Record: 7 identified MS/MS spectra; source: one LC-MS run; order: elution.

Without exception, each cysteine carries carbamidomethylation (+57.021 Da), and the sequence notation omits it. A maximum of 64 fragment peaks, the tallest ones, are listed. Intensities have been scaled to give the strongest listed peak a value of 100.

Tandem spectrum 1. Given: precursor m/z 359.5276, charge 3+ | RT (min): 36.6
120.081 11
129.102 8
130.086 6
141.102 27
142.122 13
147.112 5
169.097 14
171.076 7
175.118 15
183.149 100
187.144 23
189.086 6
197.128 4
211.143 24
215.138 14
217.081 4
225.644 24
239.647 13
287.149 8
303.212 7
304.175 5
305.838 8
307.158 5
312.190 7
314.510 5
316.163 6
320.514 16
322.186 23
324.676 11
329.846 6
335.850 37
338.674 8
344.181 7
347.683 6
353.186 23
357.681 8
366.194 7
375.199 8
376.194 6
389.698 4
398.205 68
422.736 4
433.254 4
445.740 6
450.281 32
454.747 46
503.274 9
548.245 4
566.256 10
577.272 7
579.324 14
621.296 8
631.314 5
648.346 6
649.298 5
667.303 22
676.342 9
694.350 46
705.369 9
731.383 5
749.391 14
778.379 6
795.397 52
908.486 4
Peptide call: APITN(deam)EFRK
Chance of being right: 99%
Bond coverage: 8 of 8; Order taken from the database: none
Fragment annotation:
mz,ion
147.112,y1
303.212,y2
450.281,y3
225.644,y3++
579.324,y4
694.350,y5
795.397,y6
398.205,y6++
908.486,y7
454.747,y7++
503.274,y8++
335.850,y8+++
169.097,b2
129.102,y1-H2O
130.086,y1-NH3
433.254,y3-NH3
676.342,y5-H2O
338.674,y5-H2O++
445.740,y7-H2O++
141.102,a2
183.149,internal PI-CO
187.144,internal IT-CO
189.086,internal TN(deam)-CO
197.128,internal IT-H2O
211.143,internal PI
215.138,internal IT
217.081,internal TN(deam)
304.175,internal FR
312.190,internal PIT
548.245,internal N(deam)EFR
120.081,immonium F

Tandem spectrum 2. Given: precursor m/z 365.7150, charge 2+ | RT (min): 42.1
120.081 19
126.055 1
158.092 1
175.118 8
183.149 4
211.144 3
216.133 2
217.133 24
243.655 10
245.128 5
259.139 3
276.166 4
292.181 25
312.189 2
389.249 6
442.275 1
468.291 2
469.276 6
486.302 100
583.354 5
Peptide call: FPPLTR
Chance of being right: 99%
Bond coverage: 5 of 5; Order taken from the database: none
Fragment annotation:
mz,ion
175.118,y1
276.166,y2
389.249,y3
486.302,y4
243.655,y4++
583.354,y5
292.181,y5++
245.128,b2
158.092,y1-NH3
259.139,y2-NH3
468.291,y4-H2O
469.276,y4-NH3
217.133,a2
183.149,internal PL-CO
211.144,internal PL
312.189,internal PLT
120.081,immonium F

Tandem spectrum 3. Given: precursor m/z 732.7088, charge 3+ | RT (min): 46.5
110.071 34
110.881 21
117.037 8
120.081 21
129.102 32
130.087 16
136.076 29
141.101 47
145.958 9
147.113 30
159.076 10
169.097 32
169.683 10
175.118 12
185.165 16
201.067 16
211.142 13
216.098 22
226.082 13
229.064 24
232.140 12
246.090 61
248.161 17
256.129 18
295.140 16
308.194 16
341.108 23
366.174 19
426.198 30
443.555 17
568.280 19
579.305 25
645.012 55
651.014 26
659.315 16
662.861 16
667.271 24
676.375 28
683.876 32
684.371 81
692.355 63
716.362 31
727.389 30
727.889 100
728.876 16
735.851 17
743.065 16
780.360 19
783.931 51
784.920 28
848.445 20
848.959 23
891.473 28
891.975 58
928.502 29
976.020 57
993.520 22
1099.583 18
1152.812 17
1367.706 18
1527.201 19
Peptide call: MNPASGALSPLPRPN(deam)GTANTTK
Chance of being right: 90%
Bond coverage: 9 of 21; Order taken from the database: M1-N2, P3-A4, G6-L8, P10-L11, P12-N15, G16-T20
Fragment annotation:
mz,ion
147.113,y1
248.161,y2
692.355,y7
579.305,y11++
1367.706,y13
684.371,y13++
727.889,y14++
848.445,y17++
891.975,y18++
976.020,y20++
651.014,y20+++
246.090,b2
129.102,y1-H2O
130.087,y1-NH3
229.064,b2-NH3
216.098,internal ASG
256.129,internal PAS
676.375,internal PLPRPN(deam)

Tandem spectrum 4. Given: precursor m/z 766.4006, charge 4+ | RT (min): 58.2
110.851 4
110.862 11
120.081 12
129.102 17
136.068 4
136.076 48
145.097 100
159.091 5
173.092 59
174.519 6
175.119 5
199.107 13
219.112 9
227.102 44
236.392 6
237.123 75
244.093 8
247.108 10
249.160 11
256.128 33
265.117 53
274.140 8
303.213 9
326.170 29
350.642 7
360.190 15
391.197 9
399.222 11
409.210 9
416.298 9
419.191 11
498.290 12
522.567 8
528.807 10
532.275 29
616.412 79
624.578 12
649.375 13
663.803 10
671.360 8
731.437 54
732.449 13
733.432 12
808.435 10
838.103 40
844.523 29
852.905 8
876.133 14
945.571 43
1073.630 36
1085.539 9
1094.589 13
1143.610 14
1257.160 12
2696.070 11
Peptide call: TATYLPEVAKEQDWDQIQTIDSLLRK with an M+1 precursor
Chance of being right: 90%
Bond coverage: 12 of 25; Order taken from the database: T1-A2, Y4-L5, P6-E7, V8-D13, W14-I17, S22-L23, R25-K26
Fragment annotation:
mz,ion
303.213,y2
416.298,y3
616.412,y5
731.437,y6
844.523,y7
945.571,y8
1073.630,y9
808.435,y13++
1143.610,y19++
838.103,y21+++
173.092,b2
274.140,b3
129.102,y1-H2O
528.807,y9-NH3++
649.375,y11-NH3++
256.128,b3-H2O
419.191,b4-H2O
532.275,b5-H2O
145.097,a2
199.107,internal PE-CO
227.102,internal PE
237.123,internal TY-CO
244.093,internal QD
247.108,internal TY-H2O
265.117,internal TY
326.170,internal PEV
136.076,immonium Y
159.091,immonium W

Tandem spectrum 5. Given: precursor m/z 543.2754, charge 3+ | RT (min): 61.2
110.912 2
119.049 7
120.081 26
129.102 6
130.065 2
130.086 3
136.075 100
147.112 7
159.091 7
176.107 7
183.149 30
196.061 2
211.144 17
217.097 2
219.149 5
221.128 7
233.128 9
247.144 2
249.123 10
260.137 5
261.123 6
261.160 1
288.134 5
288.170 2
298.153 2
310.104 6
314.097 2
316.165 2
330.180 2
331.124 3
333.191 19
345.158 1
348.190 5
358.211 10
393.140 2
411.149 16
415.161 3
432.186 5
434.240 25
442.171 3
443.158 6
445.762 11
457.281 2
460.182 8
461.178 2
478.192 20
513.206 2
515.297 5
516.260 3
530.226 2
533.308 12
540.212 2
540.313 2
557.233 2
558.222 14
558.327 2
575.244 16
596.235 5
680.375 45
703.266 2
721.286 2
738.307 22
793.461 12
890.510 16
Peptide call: FTNDPYPLFVTWK
Chance of being right: 99%
Bond coverage: 10 of 12; Order taken from the database: F1-T2, N3-D4
Fragment annotation:
mz,ion
147.112,y1
333.191,y2
434.240,y3
533.308,y4
680.375,y5
793.461,y6
890.510,y7
445.762,y7++
249.123,b2
478.192,b4
575.244,b5
738.307,b6
129.102,y1-H2O
130.086,y1-NH3
316.165,y2-NH3
515.297,y4-H2O
345.158,b3-H2O
460.182,b4-H2O
557.233,b5-H2O
558.222,b5-NH3
721.286,b6-NH3
221.128,a2
183.149,internal PL-CO
211.144,internal PL
219.149,internal FV-CO
233.128,internal PY-CO
247.144,internal FV
260.137,internal TW-CO
261.123,internal PY
261.160,internal LF
288.134,internal TW
330.180,internal FVT-H2O
331.124,internal TND
348.190,internal FVT
358.211,internal PLF
457.281,internal PLFV
558.327,internal PLFVT
120.081,immonium F
136.075,immonium Y
159.091,immonium W

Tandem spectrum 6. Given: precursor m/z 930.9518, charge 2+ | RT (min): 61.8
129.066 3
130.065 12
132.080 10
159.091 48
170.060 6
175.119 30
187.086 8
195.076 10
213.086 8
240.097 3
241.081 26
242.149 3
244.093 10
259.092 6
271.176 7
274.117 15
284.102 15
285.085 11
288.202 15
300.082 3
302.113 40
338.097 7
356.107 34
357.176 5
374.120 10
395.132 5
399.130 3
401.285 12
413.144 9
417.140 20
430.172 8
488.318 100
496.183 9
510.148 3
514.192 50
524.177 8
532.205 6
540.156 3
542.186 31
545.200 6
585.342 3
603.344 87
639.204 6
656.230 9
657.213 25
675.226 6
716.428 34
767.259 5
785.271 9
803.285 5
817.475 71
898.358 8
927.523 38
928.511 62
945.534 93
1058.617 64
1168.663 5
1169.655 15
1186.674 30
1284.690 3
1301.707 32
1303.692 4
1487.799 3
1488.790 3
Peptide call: EQ(deam)DWDQIQTIDSLLR
Chance of being right: 99%
Bond coverage: 13 of 14; Order taken from the database: E1-Q2
Fragment annotation:
mz,ion
175.119,y1
288.202,y2
401.285,y3
488.318,y4
603.344,y5
716.428,y6
817.475,y7
945.534,y8
1058.617,y9
1186.674,y10
1301.707,y11
259.092,b2
374.120,b3
675.226,b5
803.285,b6
271.176,y2-NH3
927.523,y8-H2O
928.511,y8-NH3
1168.663,y10-H2O
1169.655,y10-NH3
1284.690,y11-NH3
241.081,b2-H2O
356.107,b3-H2O
542.186,b4-H2O
657.213,b5-H2O
785.271,b6-H2O
898.358,b7-H2O
242.149,internal QI
244.093,internal DQ
274.117,internal DW-CO
302.113,internal DW
357.176,internal DQI
417.140,internal DWD
430.172,internal WDQ
545.200,internal DWDQ
159.091,immonium W

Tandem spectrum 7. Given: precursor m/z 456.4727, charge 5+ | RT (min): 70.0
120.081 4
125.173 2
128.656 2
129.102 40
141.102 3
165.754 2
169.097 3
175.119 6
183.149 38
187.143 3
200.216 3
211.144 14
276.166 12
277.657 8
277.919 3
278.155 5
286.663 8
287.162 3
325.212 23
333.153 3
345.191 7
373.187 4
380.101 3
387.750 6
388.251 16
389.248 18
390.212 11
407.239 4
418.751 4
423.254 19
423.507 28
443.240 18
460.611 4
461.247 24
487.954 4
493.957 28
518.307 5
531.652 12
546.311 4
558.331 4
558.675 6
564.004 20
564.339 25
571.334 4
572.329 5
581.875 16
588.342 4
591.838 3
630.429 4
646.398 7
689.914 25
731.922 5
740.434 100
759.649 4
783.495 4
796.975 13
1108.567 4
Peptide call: KGGFKAPITSEFRKTIKLTR
Chance of being right: 99%
Bond coverage: 12 of 19; Order taken from the database: K1-F4, F12-T15, I16-K17
Fragment annotation:
mz,ion
175.119,y1
276.166,y2
389.248,y3
630.429,y5
581.875,y9++
388.251,y9+++
646.398,y10++
689.914,y11++
740.434,y12++
493.957,y12+++
796.975,y13++
531.652,y13+++
564.004,y14+++
390.212,b4
518.307,b5
731.922,y12-NH3++
169.097,b2-NH3
373.187,b4-NH3
571.334,b6-H2O
286.663,b6-NH3++
183.149,internal PI-CO
211.144,internal PI
120.081,immonium F
564.339,y14+++ isotope

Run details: Sampled organism(s): Homo sapiens. Cleavage enzyme: trypsin. Fragmentation was done with HCD.